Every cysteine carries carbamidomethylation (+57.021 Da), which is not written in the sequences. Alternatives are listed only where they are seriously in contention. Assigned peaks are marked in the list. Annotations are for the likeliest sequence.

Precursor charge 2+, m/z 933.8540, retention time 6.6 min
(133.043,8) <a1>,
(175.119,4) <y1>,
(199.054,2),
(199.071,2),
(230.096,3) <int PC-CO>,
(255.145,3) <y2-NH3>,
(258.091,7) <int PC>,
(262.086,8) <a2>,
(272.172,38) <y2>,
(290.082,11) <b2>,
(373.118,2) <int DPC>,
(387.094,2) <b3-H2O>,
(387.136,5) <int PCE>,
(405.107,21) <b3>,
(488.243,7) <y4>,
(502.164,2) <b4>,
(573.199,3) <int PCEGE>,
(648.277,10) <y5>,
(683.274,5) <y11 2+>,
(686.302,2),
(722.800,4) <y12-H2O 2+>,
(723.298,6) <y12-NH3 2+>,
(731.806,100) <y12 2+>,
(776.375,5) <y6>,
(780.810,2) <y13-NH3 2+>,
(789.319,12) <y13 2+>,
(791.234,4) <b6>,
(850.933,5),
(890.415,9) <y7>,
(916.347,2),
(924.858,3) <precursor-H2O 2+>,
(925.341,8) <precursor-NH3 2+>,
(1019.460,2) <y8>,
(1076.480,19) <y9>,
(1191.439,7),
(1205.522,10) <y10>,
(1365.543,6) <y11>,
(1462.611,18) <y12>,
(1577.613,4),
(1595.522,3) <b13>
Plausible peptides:
1. CEDPCEGENKCSEPR [confident]
Modifications: only the fixed ones; Chemical formula: C70H111N23O31S3; Theoretical neutral mass: 1865.6978 Da; Matched intensity: 94%; Bond coverage: 12 of 14; Taxon: Homo sapiens; Residues the ladder does not order: C1-E2, S12-E13

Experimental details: Taxon: Homo sapiens. Experimental condition: material: ejaculated spermatozoa. enzyme=trypsin. Spectra were acquired by HCD fragmentation.